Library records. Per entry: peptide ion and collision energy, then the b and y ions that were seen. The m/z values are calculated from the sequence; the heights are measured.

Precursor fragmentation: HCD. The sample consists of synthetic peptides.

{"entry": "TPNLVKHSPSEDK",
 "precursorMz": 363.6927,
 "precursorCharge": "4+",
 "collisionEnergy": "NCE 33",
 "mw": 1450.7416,
 "ions": {"147.113": [100.0, "y1"], "199.108": [3.3, "b2"], "262.140": [13.2, "y2"], "288.137": [5.1, "y5^2"], "327.203": [1.9, "b6^2"], "391.182": [4.9, "y3"], "400.183": [3.6, "y7^2"], "464.230": [2.1, "y8^2"], "478.214": [8.5, "y4"], "575.267": [13.9, "y5"], "627.328": [4.5, "y11^2"], "662.299": [10.0, "y6"], "799.358": [4.2, "y7"], "927.453": [2.7, "y8"]}}

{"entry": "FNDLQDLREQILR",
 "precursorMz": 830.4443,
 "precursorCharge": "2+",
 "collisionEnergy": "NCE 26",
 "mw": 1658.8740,
 "ions": {"175.119": [24.5, "y1"], "262.119": [2.6, "b2"], "288.203": [4.2, "y2"], "377.146": [9.3, "b3"], "464.290": [58.9, "y7^2"], "490.230": [3.4, "b4"], "521.804": [3.8, "y8^2"], "529.346": [9.8, "y4"], "585.833": [2.5, "y9^2"], "630.304": [4.6, "b10^2"], "642.375": [100.0, "y10^2"], "658.388": [3.6, "y5"], "686.846": [4.4, "b11^2"], "699.889": [9.4, "y11^2"], "733.315": [12.3, "b6"], "927.573": [11.8, "y7"], "1002.500": [2.2, "b8"], "1131.543": [4.4, "b9"], "1259.601": [3.2, "b10"], "1372.686": [2.6, "b11"], "1485.770": [9.9, "b12"]}}

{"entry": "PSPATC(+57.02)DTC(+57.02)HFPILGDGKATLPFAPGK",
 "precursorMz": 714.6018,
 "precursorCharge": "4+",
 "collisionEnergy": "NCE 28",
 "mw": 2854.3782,
 "ions": {"147.113": [11.1, "y1"], "185.092": [62.5, "b2"], "204.134": [6.5, "y2"], "282.145": [1.3, "b3"], "301.187": [100.0, "y3"], "308.676": [6.0, "y6^2"], "353.182": [5.2, "b4"], "372.224": [11.1, "y4"], "454.230": [1.5, "b5"], "515.308": [2.5, "y10^2"], "519.293": [2.3, "y5"], "543.819": [24.6, "y11^2"], "564.216": [11.9, "b10^2"], "601.332": [2.3, "y12^2"], "616.345": [50.7, "y6"], "622.681": [3.3, "y18^3"], "629.843": [5.5, "y13^2"], "637.750": [14.3, "b11^2"], "675.977": [4.4, "b19^3"], "686.385": [10.3, "y14^2"], "709.707": [3.8, "y20^3"], "729.287": [3.2, "b7"], "729.429": [8.6, "y7"], "742.818": [7.6, "b13^2"], "742.927": [2.2, "y15^2"], "748.049": [2.0, "y21^3"], "791.454": [57.1, "y16^2"], "799.361": [2.3, "b14^2"], "801.393": [3.0, "y22^3"], "828.728": [1.9, "b23^3"], "830.477": [17.0, "y8"], "835.075": [18.2, "y23^3"], "858.754": [13.2, "y24^3"], "864.988": [8.7, "y17^2"], "891.105": [93.5, "y25^3"], "901.514": [25.4, "y9"], "913.895": [1.8, "b17^2"], "920.116": [18.7, "y26^3"], "933.517": [3.7, "y18^2"], "990.366": [1.8, "b9"], "1013.533": [2.3, "y19^2"], "1086.631": [3.3, "y11"], "1201.585": [2.0, "y22^2"], "1252.109": [3.5, "y23^2"], "1258.679": [3.6, "y13"], "1371.763": [2.7, "y14"]}}

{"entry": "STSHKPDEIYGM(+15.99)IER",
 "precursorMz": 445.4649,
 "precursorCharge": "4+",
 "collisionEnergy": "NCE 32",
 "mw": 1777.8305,
 "ions": {"175.119": [46.0, "y1"], "189.087": [19.5, "b2"], "209.126": [3.2, "y3^2"], "282.644": [4.3, "y4^2"], "304.162": [71.5, "y2"], "377.180": [4.6, "b7^2"], "413.178": [4.9, "b4"], "417.246": [100.0, "y3"], "441.701": [13.0, "b8^2"], "456.227": [3.7, "y11^3"], "498.243": [27.0, "b9^2"], "513.750": [2.0, "y8^2"], "541.273": [7.7, "b5"], "564.281": [8.5, "y4"], "579.775": [4.4, "b10^2"], "608.286": [20.4, "b11^2"], "621.302": [19.1, "y5"], "753.353": [2.5, "b7"], "784.366": [4.4, "y6"], "882.395": [10.7, "b8"], "995.479": [2.7, "b9"]}}